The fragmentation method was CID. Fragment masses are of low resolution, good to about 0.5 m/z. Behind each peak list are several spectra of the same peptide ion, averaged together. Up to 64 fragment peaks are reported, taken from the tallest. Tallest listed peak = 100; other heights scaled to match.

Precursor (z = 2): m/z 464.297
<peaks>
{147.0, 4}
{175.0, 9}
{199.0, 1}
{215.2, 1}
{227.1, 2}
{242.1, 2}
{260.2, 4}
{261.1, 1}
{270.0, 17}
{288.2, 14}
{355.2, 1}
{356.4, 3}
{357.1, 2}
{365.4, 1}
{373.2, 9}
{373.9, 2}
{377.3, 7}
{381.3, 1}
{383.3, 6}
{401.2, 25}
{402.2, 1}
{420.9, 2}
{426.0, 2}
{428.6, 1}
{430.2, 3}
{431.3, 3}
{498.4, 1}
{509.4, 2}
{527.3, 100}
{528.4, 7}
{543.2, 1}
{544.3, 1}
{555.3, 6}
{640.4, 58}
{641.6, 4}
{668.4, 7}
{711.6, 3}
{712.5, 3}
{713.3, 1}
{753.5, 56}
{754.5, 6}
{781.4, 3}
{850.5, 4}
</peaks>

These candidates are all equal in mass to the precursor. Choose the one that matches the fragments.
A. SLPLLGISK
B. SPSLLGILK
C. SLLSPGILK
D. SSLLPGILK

Answer D: SSLLPGILK.

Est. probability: 0.99
Assignments: 373.2: y3 +ILK | 430.2: y4 +G | 527.3: y5 +P | 640.4: y6 +L | 753.5: y7 +L | 377.3: y7++ | 420.9: y8++ +S | 175.0: b2 +SS | 288.2: b3 +L | 401.2: b4 +L | 555.3: b6 +PG | 668.4: b7 +I | 781.4: b8 +L | 242.1: y2-H2O | 509.4: y5-H2O | 270.0: b3-H2O | 383.3: b4-H2O | 402.2: b4 13C | 528.4: y5 13C | 641.6: y6 13C | 754.5: y7 13C